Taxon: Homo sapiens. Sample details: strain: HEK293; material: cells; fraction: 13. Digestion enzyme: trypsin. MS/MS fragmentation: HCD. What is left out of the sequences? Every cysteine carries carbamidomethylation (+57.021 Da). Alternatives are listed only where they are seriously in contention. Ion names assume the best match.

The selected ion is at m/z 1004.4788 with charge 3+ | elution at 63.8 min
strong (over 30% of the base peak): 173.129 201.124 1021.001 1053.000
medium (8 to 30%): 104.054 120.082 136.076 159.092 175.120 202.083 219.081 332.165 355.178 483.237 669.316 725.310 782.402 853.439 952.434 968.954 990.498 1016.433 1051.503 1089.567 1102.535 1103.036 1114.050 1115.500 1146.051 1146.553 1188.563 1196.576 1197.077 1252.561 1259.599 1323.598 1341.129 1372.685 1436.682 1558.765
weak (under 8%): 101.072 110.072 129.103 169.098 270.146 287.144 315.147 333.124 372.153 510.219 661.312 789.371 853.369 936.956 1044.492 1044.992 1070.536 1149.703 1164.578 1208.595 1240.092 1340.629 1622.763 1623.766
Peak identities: 101.072 (immonium Q), 104.054 (immonium M), 110.072 (immonium H), 136.076 (immonium Y), 159.092 (immonium W), 169.098 (internal PA), 173.129 (a2), 175.120 (y1), 201.124 (b2), 202.083 (internal SN), 219.081 (internal MS), 315.147 (internal WQ), 332.165 (b3), 333.124 (internal MSN), 355.178 (internal PAW), 483.237 (internal PAWQ), 510.219 (y4), 661.312 (y6-CH4SO), 669.316 (internal PAWQW), 725.310 (y6), 782.402 (internal PAWQWL), 789.371 (y7-CH4SO), 853.369 (y7), 936.956 (y15-CH4SO^2), 952.434 (y8-CH4SO), 968.954 (y15^2), 1016.433 (y8), 1021.001 (y17-CH4SO^2), 1044.492 (y17-NH3^2), 1044.992 (y17-NH3^2 13C), 1051.503 (y9-CH4SO), 1053.000 (y17^2), 1070.536 (y18-CH4SO^2), 1102.535 (y18^2), 1103.036 (y18^2 13C), 1114.050 (y19-CH4SO^2), 1115.500 (y9), 1146.051 (y19^2), 1146.553 (y19^2 13C), 1164.578 (y20-CH4SO^2), 1188.563 (y10-CH4SO), 1196.576 (y20^2), 1197.077 (y20^2 13C), 1240.092 (y21^2), 1252.561 (y10), 1259.599 (y11-CH4SO), 1323.598 (y11), 1340.629 (y23^2), 1341.129 (y23^2 13C), 1372.685 (y12-CH4SO), 1436.682 (y12), 1558.765 (y13-CH4SO), 1622.763 (y13), 1623.766 (y13 13C)
Peptide call: TVMSNSTSVPAWQWLAHVYQSQGMM(+15.99)R - about even or TVMSNSTSVPAWQWLAHVYQSQGM(+15.99)MR - about even
The peaks do not settle the modification site.
Protein: Superkiller complex protein 3 (SKIC3, Q6PGP7)
Precursor neutral mass: 3010.415 Da